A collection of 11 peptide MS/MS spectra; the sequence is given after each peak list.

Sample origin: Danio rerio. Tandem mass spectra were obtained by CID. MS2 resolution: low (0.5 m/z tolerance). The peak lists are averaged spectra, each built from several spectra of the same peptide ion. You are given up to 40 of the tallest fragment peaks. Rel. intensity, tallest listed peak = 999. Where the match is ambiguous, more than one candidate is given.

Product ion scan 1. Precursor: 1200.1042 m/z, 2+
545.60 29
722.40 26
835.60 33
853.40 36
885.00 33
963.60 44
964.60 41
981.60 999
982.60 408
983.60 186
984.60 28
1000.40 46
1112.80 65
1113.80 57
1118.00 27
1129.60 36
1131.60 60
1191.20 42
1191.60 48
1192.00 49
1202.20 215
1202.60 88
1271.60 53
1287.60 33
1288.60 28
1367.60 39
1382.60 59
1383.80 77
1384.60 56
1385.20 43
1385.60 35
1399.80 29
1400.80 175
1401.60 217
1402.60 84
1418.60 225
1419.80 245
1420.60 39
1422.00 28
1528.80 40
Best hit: LQNLSDSIEEGTMPPELADVIK - probable
PTMs: none
Bonds covered: 6 of 21
Marked peaks: y5 at 545.60; b8-H2O at 853.40; y9-H2O at 963.60; y9 at 981.60; y9 iso1 at 982.60; b9 at 1000.40; y10 at 1112.80; y10 iso1 at 1113.80; b10 at 1129.60; p-H2O 2+ at 1191.20; b12 at 1287.60; b12 iso1 at 1288.60; y13-NH3 at 1382.60; y13 at 1399.80; b13-H2O at 1400.80; b13-NH3 at 1401.60; b13-NH3 iso1 at 1402.60; b13 at 1418.60; y14 at 1528.80

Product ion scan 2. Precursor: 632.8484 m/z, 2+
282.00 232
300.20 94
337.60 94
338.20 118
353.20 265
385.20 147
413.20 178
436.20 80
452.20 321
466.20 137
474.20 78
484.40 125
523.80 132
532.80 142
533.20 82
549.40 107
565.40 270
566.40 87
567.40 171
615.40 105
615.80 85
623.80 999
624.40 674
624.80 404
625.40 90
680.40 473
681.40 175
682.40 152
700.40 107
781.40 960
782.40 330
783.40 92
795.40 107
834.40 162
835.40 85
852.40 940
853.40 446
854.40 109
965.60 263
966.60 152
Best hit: LSVIATDINYR - confident
PTMs: none
Bonds covered: 8 of 10
Marked peaks: b3 at 300.20; y2 at 338.20; a4 at 385.20; b4 at 413.20; y3 at 452.20; y8-H2O 2+ at 474.20; b5 at 484.40; y9 2+ at 532.80; y4 at 565.40; y4 iso1 at 566.40; b6-H2O at 567.40; p-H2O 2+ at 623.80; y5 at 680.40; y5 iso1 at 681.40; b7 at 700.40; y6 at 781.40; y6 iso1 at 782.40; b8-H2O at 795.40; y7-H2O at 834.40; y7 at 852.40; y7 iso1 at 853.40; y8 at 965.60; y8 iso1 at 966.60

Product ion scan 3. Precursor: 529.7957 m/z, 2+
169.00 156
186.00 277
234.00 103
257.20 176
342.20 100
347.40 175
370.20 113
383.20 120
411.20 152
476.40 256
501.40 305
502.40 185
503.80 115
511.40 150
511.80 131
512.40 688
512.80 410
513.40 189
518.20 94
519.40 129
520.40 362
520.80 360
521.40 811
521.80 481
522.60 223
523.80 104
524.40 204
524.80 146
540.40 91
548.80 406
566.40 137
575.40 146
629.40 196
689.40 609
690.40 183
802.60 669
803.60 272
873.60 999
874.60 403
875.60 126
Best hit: GQAINVELSK - confident
PTMs: none
Bonds covered: 7 of 9
Marked peaks: b3 at 257.20; a4 at 342.20; y3 at 347.40; b4 at 370.20; y4 at 476.40; y9 2+ at 501.40; p-H2O 2+ at 520.40; b6-NH3 at 566.40; y5 at 575.40; y6 at 689.40; y6 iso1 at 690.40; y7 at 802.60; y7 iso1 at 803.60; y8 at 873.60; y8 iso1 at 874.60

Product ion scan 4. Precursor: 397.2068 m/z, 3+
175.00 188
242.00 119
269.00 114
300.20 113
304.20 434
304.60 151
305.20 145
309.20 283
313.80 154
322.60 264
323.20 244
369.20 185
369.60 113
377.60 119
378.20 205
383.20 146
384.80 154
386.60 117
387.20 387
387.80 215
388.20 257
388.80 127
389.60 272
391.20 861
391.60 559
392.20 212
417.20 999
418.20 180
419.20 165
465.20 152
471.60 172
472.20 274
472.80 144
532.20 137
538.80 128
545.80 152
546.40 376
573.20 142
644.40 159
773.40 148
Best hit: LKDSEAELER - confident
PTMs: none
Bonds covered: 7 of 9
Marked peaks: y1 at 175.00; b2 at 242.00; y2 at 304.20; y5 2+ at 309.20; b6-H2O 2+ at 313.80; b6 2+ at 322.60; b7 2+ at 387.20; p-H2O 3+ at 391.20; y3 at 417.20; y3 iso1 at 418.20; y9 2+ at 538.80; y4 at 546.40; b5 at 573.20; b6 at 644.40; b7 at 773.40

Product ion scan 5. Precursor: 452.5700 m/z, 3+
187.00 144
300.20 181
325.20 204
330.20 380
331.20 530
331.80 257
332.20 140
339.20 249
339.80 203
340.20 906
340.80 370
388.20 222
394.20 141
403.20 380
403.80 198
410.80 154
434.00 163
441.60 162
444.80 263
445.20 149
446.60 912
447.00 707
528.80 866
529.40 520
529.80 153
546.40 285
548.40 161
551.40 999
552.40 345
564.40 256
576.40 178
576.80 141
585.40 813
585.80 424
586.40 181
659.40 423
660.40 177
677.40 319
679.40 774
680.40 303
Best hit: DAIYTIQYNVR - confident
PTMs: none
Bonds covered: 6 of 10
Marked peaks: b2 at 187.00; b3 at 300.20; b6 2+ at 339.20; y5 2+ at 340.20; y3 at 388.20; b7-H2O 2+ at 394.20; b7 2+ at 403.20; b4-H2O at 445.20; y8 2+ at 528.80; y4 at 551.40; y4 iso1 at 552.40; b5 at 564.40; y9 2+ at 585.40; b6 at 677.40; y5 at 679.40; y5 iso1 at 680.40

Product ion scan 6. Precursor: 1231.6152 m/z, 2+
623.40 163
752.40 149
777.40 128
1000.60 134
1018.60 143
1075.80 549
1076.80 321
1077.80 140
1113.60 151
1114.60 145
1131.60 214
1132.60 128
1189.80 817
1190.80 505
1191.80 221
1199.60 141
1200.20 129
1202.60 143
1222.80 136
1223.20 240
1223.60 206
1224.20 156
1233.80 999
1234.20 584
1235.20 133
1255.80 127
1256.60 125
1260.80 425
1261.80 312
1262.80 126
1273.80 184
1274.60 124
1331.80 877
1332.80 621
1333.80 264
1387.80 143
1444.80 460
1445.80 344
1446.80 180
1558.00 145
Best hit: M[+15.9949]QGSLEDQIIAANPLLEAYGNAK - probable
PTMs: oxidation on M1
Bonds covered: 9 of 22
Marked peaks: y6 at 623.40; y7 at 752.40; b7 at 777.40; b9-H2O at 1000.60; b9 at 1018.60; y10 at 1075.80; y10 iso1 at 1076.80; b10-H2O at 1113.60; b10 at 1131.60; b10 iso1 at 1132.60; y11 at 1189.80; y11 iso1 at 1190.80; b11 at 1202.60; p-H2O 2+ at 1222.80; b12-H2O at 1255.80; y12 at 1260.80; y12 iso1 at 1261.80; b12 at 1273.80; y13 at 1331.80; y13 iso1 at 1332.80; b13 at 1387.80; y14 at 1444.80; y14 iso1 at 1445.80; y15 at 1558.00

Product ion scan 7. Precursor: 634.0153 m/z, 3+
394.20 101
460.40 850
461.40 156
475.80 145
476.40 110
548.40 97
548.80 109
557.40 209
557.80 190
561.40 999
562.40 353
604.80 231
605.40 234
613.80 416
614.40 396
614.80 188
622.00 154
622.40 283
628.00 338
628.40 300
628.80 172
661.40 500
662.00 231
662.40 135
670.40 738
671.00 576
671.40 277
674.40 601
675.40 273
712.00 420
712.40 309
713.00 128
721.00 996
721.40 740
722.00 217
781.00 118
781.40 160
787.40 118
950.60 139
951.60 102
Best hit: EPLPSLEAIYLITPTDK - probable
PTMs: none
Bonds covered: 5 of 16
Marked peaks: y4 at 460.40; y4 iso1 at 461.40; y8 2+ or b9 2+ at 475.80; b10-H2O 2+ at 548.40; b10 2+ at 557.40; y5 at 561.40; y5 iso1 at 562.40; b11 2+ at 613.80; p-H2O 3+ at 628.40; b12 2+ at 670.40; y6 at 674.40; y6 iso1 at 675.40; b13-H2O 2+ at 712.00; b13 2+ at 721.00; y14 2+ at 781.40; y7 at 787.40; y8 or b9 at 950.60

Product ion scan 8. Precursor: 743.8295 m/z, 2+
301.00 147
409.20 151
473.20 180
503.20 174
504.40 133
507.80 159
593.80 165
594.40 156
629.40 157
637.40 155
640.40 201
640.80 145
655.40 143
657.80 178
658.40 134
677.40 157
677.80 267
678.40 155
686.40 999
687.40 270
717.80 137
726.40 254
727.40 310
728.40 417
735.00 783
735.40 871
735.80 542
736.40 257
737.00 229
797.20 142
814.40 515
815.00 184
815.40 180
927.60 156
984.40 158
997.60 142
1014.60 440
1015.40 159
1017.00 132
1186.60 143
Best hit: DGGAGDSLSSHNNQK - confident
PTMs: none
Bonds covered: 10 of 14
Marked peaks: b4 at 301.00; b6 at 473.20; y4 at 503.20; y9 2+ at 507.80; y11 2+ at 593.80; y12 2+ at 629.40; y5 at 640.40; b8-H2O at 655.40; y13 2+ at 657.80; y14 2+ at 686.40; y6 at 727.40; p-H2O 2+ at 735.00; y7 at 814.40; y8 at 927.60; b11 at 984.40; y9 at 1014.60; y9 iso1 at 1015.40; y11 at 1186.60

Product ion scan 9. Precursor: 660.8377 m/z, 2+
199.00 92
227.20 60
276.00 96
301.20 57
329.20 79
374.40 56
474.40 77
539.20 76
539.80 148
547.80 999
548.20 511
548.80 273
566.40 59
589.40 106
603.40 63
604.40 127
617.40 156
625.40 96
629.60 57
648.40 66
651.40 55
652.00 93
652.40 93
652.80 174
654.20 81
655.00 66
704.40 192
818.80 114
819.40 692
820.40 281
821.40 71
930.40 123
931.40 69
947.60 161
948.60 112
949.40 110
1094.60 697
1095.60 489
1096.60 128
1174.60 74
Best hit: ILFQDDDEVVK - confident
PTMs: none
Bonds covered: 7 of 10
Marked peaks: b2 at 227.20; b3 at 374.40; y9 2+ at 547.80; y5 at 589.40; y10 2+ at 604.40; b5 at 617.40; p-H2O 2+ at 652.00; y6 at 704.40; y7 at 819.40; y7 iso1 at 820.40; y8-NH3 at 930.40; y8-NH3 iso1 at 931.40; y8 at 947.60; y8 iso1 at 948.60; y9 at 1094.60; y9 iso1 at 1095.60; b10 at 1174.60

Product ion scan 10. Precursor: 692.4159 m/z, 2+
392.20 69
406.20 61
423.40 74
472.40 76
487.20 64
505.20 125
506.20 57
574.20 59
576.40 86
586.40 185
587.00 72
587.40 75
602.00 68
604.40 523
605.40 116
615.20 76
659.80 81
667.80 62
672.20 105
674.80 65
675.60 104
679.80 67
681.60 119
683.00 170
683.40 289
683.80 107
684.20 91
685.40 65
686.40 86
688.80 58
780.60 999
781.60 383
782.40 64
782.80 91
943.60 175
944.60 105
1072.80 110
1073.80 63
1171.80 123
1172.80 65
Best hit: LVVEYPPVVQIK - confident
PTMs: none
Bonds covered: 5 of 11
Marked peaks: b4-H2O at 423.40; y8 2+ at 472.40; y4 at 487.20; a5 at 576.40; y5 or b5-H2O at 586.40; b5 at 604.40; b5 iso1 at 605.40; y7 at 780.60; y7 iso1 at 781.60; y8 at 943.60; y8 iso1 at 944.60; y9 at 1072.80; y9 iso1 at 1073.80; y10 at 1171.80; y10 iso1 at 1172.80

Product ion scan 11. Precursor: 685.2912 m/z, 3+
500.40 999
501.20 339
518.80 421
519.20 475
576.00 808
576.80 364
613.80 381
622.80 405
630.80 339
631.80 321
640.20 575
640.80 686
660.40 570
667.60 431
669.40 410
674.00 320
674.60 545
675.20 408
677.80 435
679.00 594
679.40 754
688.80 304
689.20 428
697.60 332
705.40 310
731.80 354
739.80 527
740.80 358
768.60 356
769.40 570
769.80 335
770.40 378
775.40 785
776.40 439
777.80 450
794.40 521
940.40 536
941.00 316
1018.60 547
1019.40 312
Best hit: ADFGGQAM[+15.9949]ELNEDC[+57.0215]PDLR - probable
PTMs: oxidation on M8 and carbamidomethylation on C14
Bonds covered: 8 of 17
Marked peaks: y4 at 500.40; y4 iso1 at 501.20; b10 2+ at 518.80; b11 2+ at 576.00; y10 2+ at 630.80; y5 at 660.40; p-H2O 3+ at 679.40; y12 2+ at 739.80; y6 at 775.40; y6 iso1 at 776.40; b14 2+ at 777.80; b8 at 794.40; b17 2+ at 940.40; y8 at 1018.60; y8 iso1 at 1019.40